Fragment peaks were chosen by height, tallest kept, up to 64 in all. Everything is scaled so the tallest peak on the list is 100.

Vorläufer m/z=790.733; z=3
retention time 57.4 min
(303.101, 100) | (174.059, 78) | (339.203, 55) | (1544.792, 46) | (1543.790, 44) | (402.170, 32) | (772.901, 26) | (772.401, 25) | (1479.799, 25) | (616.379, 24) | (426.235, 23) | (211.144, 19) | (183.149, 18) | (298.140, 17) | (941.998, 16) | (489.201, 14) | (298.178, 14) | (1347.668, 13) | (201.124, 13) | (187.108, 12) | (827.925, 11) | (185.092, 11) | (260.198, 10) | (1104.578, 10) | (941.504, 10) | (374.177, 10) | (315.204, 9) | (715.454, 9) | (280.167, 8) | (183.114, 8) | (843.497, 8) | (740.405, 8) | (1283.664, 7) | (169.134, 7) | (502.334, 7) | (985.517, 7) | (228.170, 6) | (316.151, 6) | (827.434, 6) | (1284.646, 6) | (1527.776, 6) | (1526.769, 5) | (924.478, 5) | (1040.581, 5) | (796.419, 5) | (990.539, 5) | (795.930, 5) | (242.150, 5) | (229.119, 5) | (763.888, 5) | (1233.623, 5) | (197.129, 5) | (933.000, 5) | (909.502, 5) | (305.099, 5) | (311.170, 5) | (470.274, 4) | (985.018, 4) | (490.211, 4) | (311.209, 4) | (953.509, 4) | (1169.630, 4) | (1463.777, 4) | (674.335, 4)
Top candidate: (ac)-MEVSPLQPVNENM(ox)QVNK(gg)IK
Reliability: firm, 99%
Modifications: acetylation on the N-terminus, oxidation on M13 and a diglycine remnant of ubiquitin on K17
Chemical formula: C100H168N28O34S2
Theoretical neutral mass: 2369.1719 Da
Explained intensity: 92%
Bonds covered: 14 of 18
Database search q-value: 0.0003
Protein match: DNA topoisomerase 2-alpha (TOP2A, P11388)
Species: Homo sapiens
Measured neutral mass: 2369.177 Da
Order not shown by the fragments: P5-Q7, P8-V9, I18-K19
Peak labels: 169.134 (internal PV-CO), 174.059 (b(1)+), 183.149 (internal PL-CO), 185.092 (internal SP), 187.108 (internal VS), 197.129 (internal PV), 201.124 (internal EV-CO), 211.144 (internal PL), 229.119 (internal EV), 242.150 (internal LQ), 260.198 (y(2)+), 280.167 (internal SPL-H2O), 298.140 (internal EVS-H2O), 298.178 (internal SPL), 303.101 (b(2)+), 311.170 (internal PVN), 316.151 (internal EVS), 339.203 (internal PLQ), 374.177 (a(3)+), 402.170 (b(3)+), 426.235 (internal SPLQ), 470.274 (internal NK(gg)I), 489.201 (b(4)+), 502.334 (y(3)+), 616.379 (y(4)+), 674.335 (y(10)++), 715.454 (y(5)+), 740.405 (y(12)-CH4SO++), 763.888 (y(12)-NH3++), 772.401 (y(12)++), 772.901 (y(12)++ iso1), 827.434 (y(13)-H2O++), 827.925 (y(13)-NH3++), 843.497 (y(6)+), 909.502 (y(15)-CH4SO++), 941.504 (y(15)++), 941.998 (y(15)++ iso1), 985.018 (y(16)++), 985.517 (y(16)++ iso1), 990.539 (y(7)+), 1040.581 (y(8)-CH4SO+), 1104.578 (y(8)+), 1169.630 (y(9)-CH4SO+), 1233.623 (y(9)+), 1283.664 (y(10)-CH4SO+), 1347.668 (y(10)+), 1479.799 (y(12)-CH4SO+), 1526.769 (y(12)-NH3+), 1527.776 (y(12)-NH3+ iso1), 1543.790 (y(12)+), 1544.792 (y(12)+ iso1)

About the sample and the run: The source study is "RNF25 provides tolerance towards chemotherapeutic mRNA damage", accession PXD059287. Species sampled: Homo sapiens. Experimental condition: strain: HAP1; material: cells; dose: 5 µM; time: 4 hours; extract: diGly (ubiquitin remnant) peptide enrichment. The proteins were cleaved with trypsin. Setup: Q Exactive Plus, HCD.